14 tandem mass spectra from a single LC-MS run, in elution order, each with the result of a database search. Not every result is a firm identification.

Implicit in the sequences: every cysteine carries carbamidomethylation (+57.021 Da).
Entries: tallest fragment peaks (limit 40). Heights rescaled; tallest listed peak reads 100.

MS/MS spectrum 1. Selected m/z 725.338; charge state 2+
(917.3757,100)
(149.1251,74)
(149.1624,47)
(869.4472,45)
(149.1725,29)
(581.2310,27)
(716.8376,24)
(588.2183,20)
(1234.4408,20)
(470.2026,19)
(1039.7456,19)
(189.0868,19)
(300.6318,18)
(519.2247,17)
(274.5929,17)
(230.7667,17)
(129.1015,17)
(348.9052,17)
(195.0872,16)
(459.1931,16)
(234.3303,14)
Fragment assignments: no assignments
Likeliest peptide: unidentified

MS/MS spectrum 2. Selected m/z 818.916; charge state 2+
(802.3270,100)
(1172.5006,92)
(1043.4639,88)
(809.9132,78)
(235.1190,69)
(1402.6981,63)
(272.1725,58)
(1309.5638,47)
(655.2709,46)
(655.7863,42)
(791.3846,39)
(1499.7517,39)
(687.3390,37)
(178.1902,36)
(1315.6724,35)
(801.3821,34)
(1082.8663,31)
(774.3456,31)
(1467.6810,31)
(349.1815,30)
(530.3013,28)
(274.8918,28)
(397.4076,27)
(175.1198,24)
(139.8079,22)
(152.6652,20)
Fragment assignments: 175.1198 = y1 +R; 1315.6724 = y12; 1402.6981 = y13 +S; 1499.7517 = y14 +P; 235.1190 = b2 +HP; 809.9132 = precursor-18^2+
Likeliest peptide: HPSSDSVAQTPELLR
Certainty: 0.85
PTMs: none; Calculated mass: 1635.8216 Da; Taxon: Homo sapiens

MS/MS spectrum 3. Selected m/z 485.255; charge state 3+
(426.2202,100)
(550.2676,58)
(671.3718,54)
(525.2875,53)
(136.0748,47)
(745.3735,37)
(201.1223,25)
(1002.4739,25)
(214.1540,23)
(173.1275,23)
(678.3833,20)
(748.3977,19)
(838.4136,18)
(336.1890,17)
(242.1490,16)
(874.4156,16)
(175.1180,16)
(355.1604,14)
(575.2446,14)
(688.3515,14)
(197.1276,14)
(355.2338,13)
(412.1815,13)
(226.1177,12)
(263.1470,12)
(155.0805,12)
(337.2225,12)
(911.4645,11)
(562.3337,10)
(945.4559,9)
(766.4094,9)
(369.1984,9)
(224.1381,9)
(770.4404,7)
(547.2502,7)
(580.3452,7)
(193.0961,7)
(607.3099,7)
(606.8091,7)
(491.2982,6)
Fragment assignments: 175.1180 = y1 +R; 369.1984 = y3 +GH; 426.2202 = y4 +G; 525.2875 = y5 +V; 263.1470 = y5^2+; 688.3515 = y6 +Y; 745.3735 = y7 +G; 874.4156 = y8 +E; 945.4559 = y9 +A; 1002.4739 = y10 +G; 550.2676 = y11^2+ +P; 606.8091 = y12^2+ +L; 242.1490 = b2 +QL; 355.2338 = b3 +L; 580.3452 = b6 +PGA; 766.4094 = b8 +EG; 224.1381 = b2-18; 337.2225 = b3-18; 491.2982 = b5-18; 562.3337 = b6-18; 748.3977 = b8-18; 911.4645 = b9-18; 214.1540 = a2; 155.0805 = internal-PG; 226.1177 = internal-PGA; 355.1604 = internal-PGAE; 412.1815 = internal-PGAEG; 575.2446 = internal-PGAEGY; 136.0748 = imm(Y); 607.3099 = y12^2+ 13C
Likeliest peptide: QLLPGAEGYVGGHR
Certainty: 0.99
PTMs: none; Calculated mass: 1452.7474 Da; Taxon: Homo sapiens

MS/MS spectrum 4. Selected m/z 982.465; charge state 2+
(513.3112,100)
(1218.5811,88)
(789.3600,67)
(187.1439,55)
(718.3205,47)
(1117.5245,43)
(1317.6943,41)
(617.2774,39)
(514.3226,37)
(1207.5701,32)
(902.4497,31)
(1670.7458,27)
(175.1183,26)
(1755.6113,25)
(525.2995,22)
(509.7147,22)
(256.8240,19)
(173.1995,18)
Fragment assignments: no assignments
Likeliest peptide: not identified

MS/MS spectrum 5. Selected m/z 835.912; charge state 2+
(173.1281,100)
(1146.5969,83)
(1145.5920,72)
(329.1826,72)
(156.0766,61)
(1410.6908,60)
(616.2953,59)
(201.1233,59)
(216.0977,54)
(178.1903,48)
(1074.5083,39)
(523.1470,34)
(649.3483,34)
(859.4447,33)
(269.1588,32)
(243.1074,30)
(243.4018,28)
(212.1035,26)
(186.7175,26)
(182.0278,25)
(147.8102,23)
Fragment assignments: no assignments
Likeliest peptide: unidentified

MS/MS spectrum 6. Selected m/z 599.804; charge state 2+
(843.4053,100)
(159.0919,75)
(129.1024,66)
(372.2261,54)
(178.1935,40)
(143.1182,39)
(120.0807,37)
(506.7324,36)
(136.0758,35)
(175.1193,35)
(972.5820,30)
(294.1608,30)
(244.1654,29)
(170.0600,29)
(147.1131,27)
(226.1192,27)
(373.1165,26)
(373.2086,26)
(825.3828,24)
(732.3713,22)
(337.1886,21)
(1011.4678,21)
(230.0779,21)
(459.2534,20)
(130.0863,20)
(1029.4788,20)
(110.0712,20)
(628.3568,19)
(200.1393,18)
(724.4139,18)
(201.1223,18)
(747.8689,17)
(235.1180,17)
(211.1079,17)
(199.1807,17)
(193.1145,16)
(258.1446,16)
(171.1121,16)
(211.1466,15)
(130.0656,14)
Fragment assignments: no assignments
Likeliest peptide: none found

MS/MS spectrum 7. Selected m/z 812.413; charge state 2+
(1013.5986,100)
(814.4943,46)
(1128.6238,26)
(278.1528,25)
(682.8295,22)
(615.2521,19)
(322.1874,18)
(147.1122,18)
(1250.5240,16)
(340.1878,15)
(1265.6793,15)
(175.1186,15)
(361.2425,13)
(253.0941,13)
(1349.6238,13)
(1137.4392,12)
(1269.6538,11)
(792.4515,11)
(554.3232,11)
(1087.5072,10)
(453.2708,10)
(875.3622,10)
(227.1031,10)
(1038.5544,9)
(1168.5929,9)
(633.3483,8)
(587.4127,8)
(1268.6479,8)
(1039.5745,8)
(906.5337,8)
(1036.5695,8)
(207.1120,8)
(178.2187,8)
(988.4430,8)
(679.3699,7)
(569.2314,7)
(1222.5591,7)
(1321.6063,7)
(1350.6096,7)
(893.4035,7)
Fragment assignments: no assignments
Likeliest peptide: no reliable match

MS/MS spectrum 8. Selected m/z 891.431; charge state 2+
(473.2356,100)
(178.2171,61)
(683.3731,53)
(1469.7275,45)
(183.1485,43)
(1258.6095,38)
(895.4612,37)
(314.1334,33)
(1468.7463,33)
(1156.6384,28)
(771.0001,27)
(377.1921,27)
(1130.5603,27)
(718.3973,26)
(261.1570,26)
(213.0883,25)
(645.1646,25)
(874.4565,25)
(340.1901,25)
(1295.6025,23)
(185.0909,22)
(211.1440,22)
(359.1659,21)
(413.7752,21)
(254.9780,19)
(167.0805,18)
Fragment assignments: 261.1570 = y2 +NK; 473.2356 = y4 +PD; 683.3731 = y6 +PL; 895.4612 = y8 +PD; 1258.6095 = y11 +EFS; 1468.7463 = y13 +PI; 213.0883 = b2 +DP; 314.1334 = b3 +T; 185.0909 = a2; 183.1485 = internal-PI-28; 211.1440 = internal-PI; 340.1901 = internal-PIE
Likeliest peptide: DPTPIEFSPDPLPDNK
Certainty: 0.90
PTMs: none; Calculated mass: 1780.8519 Da; Taxon: Homo sapiens

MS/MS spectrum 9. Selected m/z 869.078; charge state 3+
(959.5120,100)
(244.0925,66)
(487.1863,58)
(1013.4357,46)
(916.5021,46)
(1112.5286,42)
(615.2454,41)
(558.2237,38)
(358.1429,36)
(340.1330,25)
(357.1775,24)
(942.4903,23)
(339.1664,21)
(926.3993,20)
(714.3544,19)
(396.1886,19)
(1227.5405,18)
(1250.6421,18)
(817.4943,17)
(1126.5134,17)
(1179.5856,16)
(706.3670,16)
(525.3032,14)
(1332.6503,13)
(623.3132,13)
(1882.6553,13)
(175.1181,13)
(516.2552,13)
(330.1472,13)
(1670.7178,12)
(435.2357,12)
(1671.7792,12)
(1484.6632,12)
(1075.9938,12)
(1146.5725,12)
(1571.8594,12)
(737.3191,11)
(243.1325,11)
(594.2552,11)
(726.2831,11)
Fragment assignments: no assignments
Likeliest peptide: no reliable match

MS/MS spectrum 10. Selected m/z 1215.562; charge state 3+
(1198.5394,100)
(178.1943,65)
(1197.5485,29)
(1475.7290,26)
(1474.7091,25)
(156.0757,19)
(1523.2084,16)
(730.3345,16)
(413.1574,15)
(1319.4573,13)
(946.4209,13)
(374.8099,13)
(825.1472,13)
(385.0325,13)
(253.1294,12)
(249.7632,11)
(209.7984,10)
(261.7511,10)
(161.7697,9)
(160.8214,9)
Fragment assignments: no assignments
Likeliest peptide: no reliable match

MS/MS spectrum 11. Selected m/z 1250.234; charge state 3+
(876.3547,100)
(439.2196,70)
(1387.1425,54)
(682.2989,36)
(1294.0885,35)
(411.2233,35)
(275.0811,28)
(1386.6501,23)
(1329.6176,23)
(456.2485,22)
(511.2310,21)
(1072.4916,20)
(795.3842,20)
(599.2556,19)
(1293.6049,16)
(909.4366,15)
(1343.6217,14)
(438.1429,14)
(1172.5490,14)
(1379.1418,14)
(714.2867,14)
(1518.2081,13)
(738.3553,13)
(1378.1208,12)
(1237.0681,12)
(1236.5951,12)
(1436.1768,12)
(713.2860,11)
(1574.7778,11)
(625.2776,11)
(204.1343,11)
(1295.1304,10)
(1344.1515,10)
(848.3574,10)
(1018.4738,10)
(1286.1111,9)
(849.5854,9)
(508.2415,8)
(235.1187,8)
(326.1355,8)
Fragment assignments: no assignments
Likeliest peptide: no peptide assigned

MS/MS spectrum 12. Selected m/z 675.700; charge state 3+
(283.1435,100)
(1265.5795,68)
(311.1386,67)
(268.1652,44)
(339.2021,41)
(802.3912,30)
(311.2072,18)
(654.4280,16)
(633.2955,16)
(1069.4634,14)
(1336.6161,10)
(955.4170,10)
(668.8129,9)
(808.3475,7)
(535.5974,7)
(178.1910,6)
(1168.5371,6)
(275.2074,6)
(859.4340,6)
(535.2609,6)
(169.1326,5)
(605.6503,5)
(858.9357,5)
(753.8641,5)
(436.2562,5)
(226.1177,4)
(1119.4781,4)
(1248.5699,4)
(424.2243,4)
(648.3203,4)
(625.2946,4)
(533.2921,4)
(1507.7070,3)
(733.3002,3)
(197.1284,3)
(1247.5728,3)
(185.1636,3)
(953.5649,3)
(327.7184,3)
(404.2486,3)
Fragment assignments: no assignments
Likeliest peptide: no reliable match

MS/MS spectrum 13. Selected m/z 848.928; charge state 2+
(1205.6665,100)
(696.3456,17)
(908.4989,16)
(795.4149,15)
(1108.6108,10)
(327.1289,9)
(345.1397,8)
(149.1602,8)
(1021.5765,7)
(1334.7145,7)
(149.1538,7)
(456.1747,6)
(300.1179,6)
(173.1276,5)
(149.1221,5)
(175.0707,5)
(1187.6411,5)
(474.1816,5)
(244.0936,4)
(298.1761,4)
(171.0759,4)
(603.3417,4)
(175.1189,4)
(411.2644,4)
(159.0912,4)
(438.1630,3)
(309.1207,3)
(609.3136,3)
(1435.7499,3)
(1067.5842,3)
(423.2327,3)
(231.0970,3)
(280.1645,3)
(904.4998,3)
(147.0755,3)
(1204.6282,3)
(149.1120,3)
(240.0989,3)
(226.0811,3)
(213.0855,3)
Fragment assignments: 175.1189 = y1 +R; 423.2327 = y3 +FT; 609.3136 = y4 +W; 696.3456 = y5 +S; 795.4149 = y6 +V; 908.4989 = y7 +L; 1021.5765 = y8 +L; 1108.6108 = y9 +S; 1205.6665 = y10 +P; 603.3417 = y10^2+; 1334.7145 = y11 +E; 1435.7499 = y12 +T; 175.0707 = b2 +SS; 1187.6411 = y10-18; 244.0936 = b3-18; 345.1397 = b4-18; 474.1816 = b5-18; 147.0755 = a2; 213.0855 = internal-TE-18; 231.0970 = internal-TE; 280.1645 = internal-PSL-18; 298.1761 = internal-PSL; 159.0912 = imm(W)
Likeliest peptide: SSSTEPSLLVSWFTR
Certainty: 0.99
PTMs: none; Calculated mass: 1695.8468 Da; Taxon: Homo sapiens

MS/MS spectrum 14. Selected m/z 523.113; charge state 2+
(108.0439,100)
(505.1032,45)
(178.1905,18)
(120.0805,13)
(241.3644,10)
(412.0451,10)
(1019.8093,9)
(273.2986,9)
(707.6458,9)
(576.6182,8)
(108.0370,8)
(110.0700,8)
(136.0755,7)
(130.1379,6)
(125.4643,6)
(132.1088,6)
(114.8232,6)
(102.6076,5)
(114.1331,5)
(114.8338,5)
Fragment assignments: no assignments
Likeliest peptide: none found

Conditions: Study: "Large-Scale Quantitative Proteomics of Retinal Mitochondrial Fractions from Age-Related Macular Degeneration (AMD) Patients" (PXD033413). This sample is of Homo sapiens origin. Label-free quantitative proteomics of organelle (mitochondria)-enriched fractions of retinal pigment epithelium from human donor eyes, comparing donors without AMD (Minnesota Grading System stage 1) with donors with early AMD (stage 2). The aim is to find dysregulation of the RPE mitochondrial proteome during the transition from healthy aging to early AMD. Experimental condition: material: retinal pigment epithelium, organelle-enriched fraction; clinical group: no AMD (Minnesota Grading System stage 1). The proteins had been digested by trypsin. The mass spectrometer used for acquisition was Orbitrap Fusion Lumos.